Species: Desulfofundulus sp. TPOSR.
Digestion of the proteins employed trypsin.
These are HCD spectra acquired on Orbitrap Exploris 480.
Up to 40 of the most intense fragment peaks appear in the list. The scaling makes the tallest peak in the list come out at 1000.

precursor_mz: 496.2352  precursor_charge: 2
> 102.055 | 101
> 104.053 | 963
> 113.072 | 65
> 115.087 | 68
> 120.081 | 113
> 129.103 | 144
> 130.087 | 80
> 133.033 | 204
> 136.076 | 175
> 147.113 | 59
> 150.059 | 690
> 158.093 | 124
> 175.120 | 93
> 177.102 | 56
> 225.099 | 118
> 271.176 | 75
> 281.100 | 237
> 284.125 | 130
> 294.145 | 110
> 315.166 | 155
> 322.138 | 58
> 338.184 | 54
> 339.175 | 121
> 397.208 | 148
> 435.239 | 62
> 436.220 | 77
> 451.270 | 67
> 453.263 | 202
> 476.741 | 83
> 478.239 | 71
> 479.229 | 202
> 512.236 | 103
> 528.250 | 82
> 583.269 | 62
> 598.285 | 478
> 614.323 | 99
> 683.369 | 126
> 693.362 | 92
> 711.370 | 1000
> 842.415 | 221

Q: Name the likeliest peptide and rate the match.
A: KADPGELMM
Assignment confidence: almost certain, 98%
Alternative assignments: none close

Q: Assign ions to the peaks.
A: 102.055 immonium E; 104.053 immonium M; 150.059 y1; 281.100 y2; 284.125 internal-ADP; 315.166 b3; 397.208 internal-PGEL; 528.250 internal-PGELM; 598.285 b6; 693.362 b7-H2O; 711.370 b7; 842.415 b8

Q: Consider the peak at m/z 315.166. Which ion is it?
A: m/z: 315.166 | Ion: b3 | Description: the first 3 residues (KAD), charge 1+

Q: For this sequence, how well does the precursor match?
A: Taking 496.2330 as the calculated m/z, the error equals +4.4 ppm.

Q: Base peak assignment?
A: m/z 711.370, ion b7, the first 7 residues (KADPGEL), charge 1+.